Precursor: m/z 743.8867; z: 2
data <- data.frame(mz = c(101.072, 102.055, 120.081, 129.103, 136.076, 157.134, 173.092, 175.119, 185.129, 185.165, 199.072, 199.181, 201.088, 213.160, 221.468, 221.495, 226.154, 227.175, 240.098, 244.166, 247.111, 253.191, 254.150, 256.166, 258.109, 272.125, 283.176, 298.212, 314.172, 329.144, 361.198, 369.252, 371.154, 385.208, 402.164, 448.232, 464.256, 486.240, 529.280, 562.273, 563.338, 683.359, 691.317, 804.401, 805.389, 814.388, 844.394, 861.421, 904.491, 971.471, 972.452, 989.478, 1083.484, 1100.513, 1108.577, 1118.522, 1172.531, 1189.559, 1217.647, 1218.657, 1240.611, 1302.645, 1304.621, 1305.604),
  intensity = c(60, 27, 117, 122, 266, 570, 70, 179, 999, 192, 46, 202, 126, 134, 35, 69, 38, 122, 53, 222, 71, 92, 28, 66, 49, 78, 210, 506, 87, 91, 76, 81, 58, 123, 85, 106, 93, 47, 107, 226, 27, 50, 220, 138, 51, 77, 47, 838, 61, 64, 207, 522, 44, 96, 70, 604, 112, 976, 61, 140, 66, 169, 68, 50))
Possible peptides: {"ALIAEQGLENSWR": "99%"}
Precursor error: +0.8 ppm
Explained intensity: 72%
Species: Homo sapiens
Order not fixed by the main ion series: A1-L2
Marked peaks:
m/z 101.07: imm Q
m/z 102.06: imm E
m/z 157.13: a2
m/z 173.09: internal AE-CO
m/z 175.12: y1
m/z 185.13: b2
m/z 199.18: internal LI-CO
m/z 201.09: internal AE
m/z 227.18: internal LI
m/z 240.10: internal EQ-H2O
m/z 258.11: internal EQ
m/z 298.21: b3
m/z 314.17: internal IAE
m/z 329.14: internal AEQ
m/z 361.20: y2
m/z 369.25: b4
m/z 448.23: y3
m/z 486.24: y8-H2O^2+
m/z 562.27: y4
m/z 691.32: y5
m/z 804.40: y6
m/z 844.39: y7-NH3
m/z 861.42: y7
m/z 971.47: y8-H2O
m/z 972.45: y8-NH3
m/z 989.48: y8
m/z 1100.51: y9-H2O
m/z 1118.52: y9
m/z 1172.53: y10-NH3
m/z 1189.56: y10
m/z 1302.65: y11

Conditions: The analysed material came from Homo sapiens. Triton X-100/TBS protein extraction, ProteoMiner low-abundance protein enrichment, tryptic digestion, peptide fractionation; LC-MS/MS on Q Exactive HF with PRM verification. Tandem mass spectra were obtained by HCD.